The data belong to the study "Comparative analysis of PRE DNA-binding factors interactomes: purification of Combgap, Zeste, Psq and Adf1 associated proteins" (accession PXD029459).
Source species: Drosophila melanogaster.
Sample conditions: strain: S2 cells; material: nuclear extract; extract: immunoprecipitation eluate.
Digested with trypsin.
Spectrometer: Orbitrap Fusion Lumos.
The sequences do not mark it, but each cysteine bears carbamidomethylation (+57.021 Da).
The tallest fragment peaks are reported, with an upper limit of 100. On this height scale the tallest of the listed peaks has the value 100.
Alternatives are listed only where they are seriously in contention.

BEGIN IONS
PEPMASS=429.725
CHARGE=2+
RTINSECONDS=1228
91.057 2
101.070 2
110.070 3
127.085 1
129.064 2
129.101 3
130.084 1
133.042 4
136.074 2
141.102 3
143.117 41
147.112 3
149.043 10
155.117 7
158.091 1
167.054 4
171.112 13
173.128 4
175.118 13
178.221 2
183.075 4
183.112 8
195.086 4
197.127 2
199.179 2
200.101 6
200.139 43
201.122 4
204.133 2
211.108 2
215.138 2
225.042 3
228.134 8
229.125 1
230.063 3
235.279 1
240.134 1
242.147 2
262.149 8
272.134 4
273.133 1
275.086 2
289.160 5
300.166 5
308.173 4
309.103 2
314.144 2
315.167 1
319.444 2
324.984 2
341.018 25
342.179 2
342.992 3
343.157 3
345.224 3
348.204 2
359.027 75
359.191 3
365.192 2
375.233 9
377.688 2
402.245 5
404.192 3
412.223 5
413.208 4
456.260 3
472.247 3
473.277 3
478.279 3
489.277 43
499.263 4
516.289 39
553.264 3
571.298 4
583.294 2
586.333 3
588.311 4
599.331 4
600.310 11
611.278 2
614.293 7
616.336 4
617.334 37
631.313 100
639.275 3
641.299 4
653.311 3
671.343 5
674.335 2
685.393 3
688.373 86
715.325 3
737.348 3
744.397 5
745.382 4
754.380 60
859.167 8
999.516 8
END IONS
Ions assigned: 158.091 y1-NH3; 175.118 y1; 200.139 a2; 211.108 b2-NH3; 228.134 b2; 272.134 y2-NH3; 289.160 y2; 315.167 a3; 343.157 b3; 402.245 y3; 499.263 y4-NH3; 516.289 y4; 553.264 b5-NH3; 614.293 y5-NH3; 631.313 y5; 744.397 y6
Peptide: NLDNLNR (prob. 0.99)
Modified residues: none; Chemical formula: C34H59N13O13; Theoretical neutral mass: 857.4355 Da; Share of listed intensity explained: 28%; Backbone bonds with an ion: 6 of 6; Observed mass: 857.435 Da; Stretches of unproven order: none